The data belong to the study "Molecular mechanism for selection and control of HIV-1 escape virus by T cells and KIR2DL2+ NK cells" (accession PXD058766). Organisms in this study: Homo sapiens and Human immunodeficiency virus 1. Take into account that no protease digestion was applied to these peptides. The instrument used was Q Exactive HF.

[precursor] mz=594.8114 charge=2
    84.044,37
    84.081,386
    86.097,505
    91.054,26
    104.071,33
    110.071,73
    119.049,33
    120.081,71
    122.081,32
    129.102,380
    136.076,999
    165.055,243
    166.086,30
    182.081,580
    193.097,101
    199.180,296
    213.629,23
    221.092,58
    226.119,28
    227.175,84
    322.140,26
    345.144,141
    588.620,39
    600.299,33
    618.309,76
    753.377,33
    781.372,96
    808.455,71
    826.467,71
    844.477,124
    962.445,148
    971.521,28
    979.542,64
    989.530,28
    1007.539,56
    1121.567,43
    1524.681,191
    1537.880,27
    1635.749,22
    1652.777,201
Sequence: LIKETTTGYY
Confidence in the match: high
Runners-up: none
Error: +0.7 ppm | Matched intensity: 67% | Bond coverage: 3 of 9 | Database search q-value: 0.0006 | Organism: Homo sapiens | Order taken from the database: K3-G8
Assignments: {"136.076": "imm Y", "182.081": "y1", "86.097": "imm L/I", "84.081": "imm K-NH3", "199.180": "a2", "962.445": "y8", "345.144": "y2", "844.477": "b8", "193.097": "internal-GY-CO", "227.175": "b2", "826.467": "b8-H2O", "979.542": "a9", "221.092": "internal-GY", "1007.539": "b9", "84.044": "imm E-H2O", "989.530": "b9-H2O", "322.140": "internal-TGY"}